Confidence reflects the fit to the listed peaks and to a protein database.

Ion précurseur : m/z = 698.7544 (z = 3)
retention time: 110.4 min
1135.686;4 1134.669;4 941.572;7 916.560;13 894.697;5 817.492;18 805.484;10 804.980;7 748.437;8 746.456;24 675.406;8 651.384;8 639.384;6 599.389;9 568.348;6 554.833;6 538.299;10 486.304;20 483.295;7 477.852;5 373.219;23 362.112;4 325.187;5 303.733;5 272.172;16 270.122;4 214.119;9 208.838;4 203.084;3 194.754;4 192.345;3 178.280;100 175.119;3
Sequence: VNPAGVIPVIFAVAFLITPR - 99%
Mods: none
Formula: C102H164N24O23
Matched intensity: 46%
Cleavages seen: 13 of 19
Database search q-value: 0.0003
Order not fixed by the main ion series: V1-N2, P3-V6, V9-I10, F11-A12
Peak identities:
175.119 y(1)+
272.172 y(2)+
373.219 y(3)+
486.304 y(4)+
599.389 y(5)+
746.456 y(6)+
817.492 y(7)+
916.560 y(8)+
1134.669 y(10)+
214.119 b(2)+
538.299 b(6)+
651.384 b(7)+
748.437 b(8)+
325.187 internal-PAGV

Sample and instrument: Derived from Bacillus subtilis subsp. subtilis str. 168. The digest was prepared with trypsin. The mass spectrometer was Orbitrap Fusion Lumos.